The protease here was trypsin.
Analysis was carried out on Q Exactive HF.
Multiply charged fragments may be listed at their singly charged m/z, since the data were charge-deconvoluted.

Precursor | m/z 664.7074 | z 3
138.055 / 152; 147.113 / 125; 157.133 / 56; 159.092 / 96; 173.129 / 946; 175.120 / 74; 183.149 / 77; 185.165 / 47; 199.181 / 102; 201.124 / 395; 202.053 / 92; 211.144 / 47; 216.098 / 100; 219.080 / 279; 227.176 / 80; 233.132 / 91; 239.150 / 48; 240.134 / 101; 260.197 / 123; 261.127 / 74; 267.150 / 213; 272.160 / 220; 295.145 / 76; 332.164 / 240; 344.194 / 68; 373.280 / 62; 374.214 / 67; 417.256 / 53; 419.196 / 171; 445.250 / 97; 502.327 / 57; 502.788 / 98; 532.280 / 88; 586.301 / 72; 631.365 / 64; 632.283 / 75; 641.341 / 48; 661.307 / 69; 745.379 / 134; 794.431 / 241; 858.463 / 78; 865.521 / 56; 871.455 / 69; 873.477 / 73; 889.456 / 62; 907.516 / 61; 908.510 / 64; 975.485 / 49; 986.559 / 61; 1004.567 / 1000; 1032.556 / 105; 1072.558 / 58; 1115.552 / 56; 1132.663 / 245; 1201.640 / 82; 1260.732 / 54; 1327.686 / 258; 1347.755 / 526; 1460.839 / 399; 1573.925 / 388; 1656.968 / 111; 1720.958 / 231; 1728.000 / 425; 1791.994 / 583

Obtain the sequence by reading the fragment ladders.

For the precursor at m/z 664.7074 in charge state 3+, the neutral mass is 1991.100 Da.

The y ions, taken from the C-terminus, build up from water plus a proton (19.018):
y1 147.113: +128.095 = K
y2 260.197: +113.084 = L/I
y3 373.280: +113.083 = L/I
y4 502.327: +129.047 = E
y5 631.365: +129.038 = E
y6 794.431: +163.066 = Y
y7 907.516: +113.085 = L/I
y8 1004.567: +97.051 = P
y9 1132.663: +128.096 = K
y10 1260.732: +128.069 = Q
y11 1347.755: +87.023 = S
y12 1460.839: +113.084 = L/I
y13 1573.925: +113.086 = L/I
y14 1720.958: +147.033 = M(+15.99)
y15 1791.994: +71.036 = A
Step from the final y ion to the whole peptide (MH+): 200.11 = a gap (could be L/I + S, or T + V, in either order)

b series, reading in from the N-terminus, initial value a proton (1.007):
b2 201.124: +200.117 = a gap (could be L/I + S, or T + V, in either order)
b3 272.160: +71.036 = A
b4 419.196: +147.036 = M(+15.99)
b5 532.280: +113.084 = L/I

So far the sequence reads {200.117}AM(ox)LLSQKPLYEELLK, with masses in place of the unread parts. L = Leu or Ile.

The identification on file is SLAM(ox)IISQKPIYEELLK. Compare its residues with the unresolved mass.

Gap 200.117 -> SL (200.116)
Its calculated mass is 1991.101 Da, and the precursor gives 1991.100.

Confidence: 0.99
Peak assignments:
147.113  y1
173.129  a2
183.149  PI-CO internal
199.181  II-CO internal
201.124  b2
211.144  PI internal
216.098  SQ internal
219.080  AM(ox) internal
227.176  II internal
233.132  M(ox)I-CO internal
260.197  y2
261.127  M(ox)I internal
272.160  b3
332.164  LAM(ox) internal
344.194  SQK internal
373.280  y3
374.214  M(ox)II internal
419.196  b4
445.250  LAM(ox)I internal
502.327  y4
502.788  y8²⁺
532.280  b5
631.365  y5
745.379  PIYEEL internal
794.431  y6
907.516  y7
986.559  y8-H2O
1004.567  y8
1132.663  y9
1260.732  y10
1347.755  y11
1460.839  y12
1573.925  y13
1656.968  y14-CH4SO
1720.958  y14
1728.000  y15-CH4SO
1791.994  y15